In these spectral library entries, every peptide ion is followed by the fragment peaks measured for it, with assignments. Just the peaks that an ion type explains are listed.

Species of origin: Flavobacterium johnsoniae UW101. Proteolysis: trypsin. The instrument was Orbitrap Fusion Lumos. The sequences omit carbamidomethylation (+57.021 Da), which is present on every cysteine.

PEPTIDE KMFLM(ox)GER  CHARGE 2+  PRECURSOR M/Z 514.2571
```
101.107/0.10 a_1
104.053/0.04 immonium M
120.081/0.06 immonium F
175.119/0.22 y_1
243.117/0.06 b_2-17
260.143/0.10 b_2
361.183/0.12 y_3
444.221/0.16 y_4-64
482.259/0.24 precursor-64^2
505.749/0.08 precursor-17^2
508.219/0.12 y_4
557.305/0.27 y_5-64
621.304/0.20 y_5
704.374/0.91 y_6-64
768.372/0.61 y_6
835.414/1.00 y_7-64
899.412/0.57 y_7
```
Confidence: very high